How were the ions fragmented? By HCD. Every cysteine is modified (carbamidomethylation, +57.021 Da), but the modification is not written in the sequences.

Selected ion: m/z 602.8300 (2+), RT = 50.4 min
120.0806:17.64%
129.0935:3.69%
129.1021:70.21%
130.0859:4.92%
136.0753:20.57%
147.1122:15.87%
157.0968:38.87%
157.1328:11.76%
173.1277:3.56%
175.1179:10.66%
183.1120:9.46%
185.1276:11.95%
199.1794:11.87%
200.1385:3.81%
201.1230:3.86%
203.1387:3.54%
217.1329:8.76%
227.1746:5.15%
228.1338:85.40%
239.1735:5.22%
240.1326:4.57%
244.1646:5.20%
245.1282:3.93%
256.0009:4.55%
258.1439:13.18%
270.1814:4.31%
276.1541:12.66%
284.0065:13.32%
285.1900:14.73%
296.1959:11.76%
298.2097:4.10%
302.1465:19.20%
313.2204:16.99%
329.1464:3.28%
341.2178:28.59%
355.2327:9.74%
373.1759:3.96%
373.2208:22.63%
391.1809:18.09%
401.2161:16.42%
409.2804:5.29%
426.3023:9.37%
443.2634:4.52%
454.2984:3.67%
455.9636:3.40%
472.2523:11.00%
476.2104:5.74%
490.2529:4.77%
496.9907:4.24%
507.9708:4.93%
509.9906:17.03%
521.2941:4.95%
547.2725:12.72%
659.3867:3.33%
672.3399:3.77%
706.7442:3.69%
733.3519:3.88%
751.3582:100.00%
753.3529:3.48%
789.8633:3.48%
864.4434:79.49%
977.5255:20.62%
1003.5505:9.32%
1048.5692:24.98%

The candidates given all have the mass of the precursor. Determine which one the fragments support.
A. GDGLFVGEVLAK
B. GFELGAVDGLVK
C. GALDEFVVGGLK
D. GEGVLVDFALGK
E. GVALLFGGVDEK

Option: E; peptide: GVALLFGGVDEK. b and y ions matched to peaks: 1 for A, 1 for B, 1 for C, 1 for D and 13 for E.

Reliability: 99%
Fragment ions:
751.3582,y7+
228.1338,b3+
864.4434,y8+
129.1021,a2+
157.0968,b2+
341.2178,b4+
1048.5692,y10+
977.5255,y9+
391.1809,y3+
120.0806,imm. F
313.2204,a4+
147.1122,y1+
258.1439,y2-H2O+
547.2725,y5+
276.1541,y2+
185.1276,internal AL
199.1794,internal LL-CO
157.1328,internal AL-CO
227.1746,internal LL
130.0859,y1-NH3+
490.2529,y4+
298.2097,internal ALL
733.3519,y7-H2O+
200.1385,a3+
454.2984,b5+
329.1464,internal GGVD